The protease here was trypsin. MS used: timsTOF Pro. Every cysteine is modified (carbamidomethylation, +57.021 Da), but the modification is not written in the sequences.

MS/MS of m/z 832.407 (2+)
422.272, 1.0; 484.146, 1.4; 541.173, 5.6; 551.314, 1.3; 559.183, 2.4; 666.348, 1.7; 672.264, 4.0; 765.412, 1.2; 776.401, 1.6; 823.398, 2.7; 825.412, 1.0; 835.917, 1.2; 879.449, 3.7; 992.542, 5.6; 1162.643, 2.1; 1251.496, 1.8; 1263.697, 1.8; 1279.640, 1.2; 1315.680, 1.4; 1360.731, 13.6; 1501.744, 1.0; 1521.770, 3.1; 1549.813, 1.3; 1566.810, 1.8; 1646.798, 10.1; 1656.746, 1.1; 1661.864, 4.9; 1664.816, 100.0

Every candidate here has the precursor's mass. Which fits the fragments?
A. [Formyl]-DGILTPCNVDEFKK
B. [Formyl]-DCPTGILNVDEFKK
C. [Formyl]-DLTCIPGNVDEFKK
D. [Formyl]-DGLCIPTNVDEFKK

Pick B, [Formyl]-DCPTGILNVDEFKK. Count of matched b and y ions: 5 for A, 11 for B, 5 for C and 5 for D.

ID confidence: high, 90%
Ions assigned: 422.27 [y3], 484.15 [b4-H2O], 541.17 [b5-H2O], 551.31 [y4], 559.18 [b5], 666.35 [y5], 672.26 [b6], 765.41 [y6], 823.40 [p-H2O^2], 879.45 [y7], 992.54 [y8], 1162.64 [y10], 1263.70 [y11], 1360.73 [y12]